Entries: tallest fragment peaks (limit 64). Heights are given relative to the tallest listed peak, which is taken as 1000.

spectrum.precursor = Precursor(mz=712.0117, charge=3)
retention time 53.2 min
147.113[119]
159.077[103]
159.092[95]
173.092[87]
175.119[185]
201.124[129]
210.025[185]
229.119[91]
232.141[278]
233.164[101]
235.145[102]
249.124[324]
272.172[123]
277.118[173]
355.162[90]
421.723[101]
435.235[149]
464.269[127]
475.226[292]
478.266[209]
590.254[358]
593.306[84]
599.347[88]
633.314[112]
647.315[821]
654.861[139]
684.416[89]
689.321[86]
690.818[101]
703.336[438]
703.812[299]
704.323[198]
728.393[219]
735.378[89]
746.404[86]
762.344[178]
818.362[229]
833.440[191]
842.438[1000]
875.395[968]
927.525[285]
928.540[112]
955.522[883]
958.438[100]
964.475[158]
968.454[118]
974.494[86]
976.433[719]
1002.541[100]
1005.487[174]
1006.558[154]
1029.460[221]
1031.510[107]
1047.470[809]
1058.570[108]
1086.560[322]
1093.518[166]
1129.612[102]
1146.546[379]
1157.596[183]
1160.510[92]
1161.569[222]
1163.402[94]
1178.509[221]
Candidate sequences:
#1 VREITENLMATGDLDQDGR with an M+1 precursor 90%
Modified residues: none
Elemental formula: C86H145N27O34S
Matched intensity: 58%
Backbone bonds with an ion: 13 of 18
From protein: Plastin-2 (LCP1, P13796)
Observed mass: 2133.013 Da (M+1 peak)
Assignments: 159.077: int. TG | 173.092: int. AT | 175.119: y(1) | 201.124: int. DL-28 | 229.119: int. DL | 232.141: y(2) | 421.723: b(7)^2 | 475.226: y(4) | 478.266: b(8)^2 | 590.254: y(5) | 599.347: b(5) | 703.336: y(6) | 728.393: b(6) | 818.362: y(7) | 842.438: b(7) | 875.395: y(8) | 927.525: a(8) | 955.522: b(8) | 976.433: y(9) | 1029.460: y(10)-18 | 1047.470: y(10) | 1058.570: a(9) | 1086.560: b(9) | 1157.596: b(10) | 1160.510: y(11)-18 | 1178.509: y(11)

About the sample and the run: Species of origin: Homo sapiens. Recorded for this sample: material: lung tissue; clinical group: lung adenocarcinoma tumor; method: nanoLC-MS/MS, Q Exactive Plus, data-dependent, label-free. The digest was prepared with trypsin. The fragmentation method was HCD.